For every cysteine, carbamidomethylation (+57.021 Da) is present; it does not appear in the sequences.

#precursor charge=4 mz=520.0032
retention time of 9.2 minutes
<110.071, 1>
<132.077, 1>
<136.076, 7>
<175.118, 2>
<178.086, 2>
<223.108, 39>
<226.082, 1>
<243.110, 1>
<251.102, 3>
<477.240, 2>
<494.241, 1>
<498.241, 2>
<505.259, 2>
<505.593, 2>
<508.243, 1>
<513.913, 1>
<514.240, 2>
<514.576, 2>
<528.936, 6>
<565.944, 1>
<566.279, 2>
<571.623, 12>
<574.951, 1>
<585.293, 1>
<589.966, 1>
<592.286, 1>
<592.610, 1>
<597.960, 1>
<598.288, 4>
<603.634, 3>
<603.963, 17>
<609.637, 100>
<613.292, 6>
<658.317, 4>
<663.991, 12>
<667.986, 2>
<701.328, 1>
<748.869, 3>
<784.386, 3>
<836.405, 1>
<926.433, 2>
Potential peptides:
  SYNQASTRSRPQSHSQSR (very strong)
Modifications: none
Chemical formula: C82H133N33O31
Calculated monoisotopic mass: 2075.9845 Da
Error: -0.4 ppm
Bond coverage: 10 of 17
Precursor neutral mass: 2075.984 Da
Labelled peaks: {"imm(H)": 110.07, "imm(Y)": 136.08, "y1": 175.12, "a2": 223.11, "int NQ": 243.11, "b2": 251.10, "y4": 477.24, "y17++++": 498.24, "y13+++": 505.26, "y13+++ iso1": 505.59, "y14+++": 528.94, "y15+++": 571.62, "y10++": 585.29, "y16+++": 609.64, "y17+++": 663.99, "y6": 701.33, "y13-NH3++": 748.87, "y14-NH3++": 784.39, "y8": 926.43}

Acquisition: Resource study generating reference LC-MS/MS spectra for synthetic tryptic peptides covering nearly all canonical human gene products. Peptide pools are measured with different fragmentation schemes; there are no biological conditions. Sample details: run type: standard. Fragmentation | HCD. Sample: chemically synthesised peptides.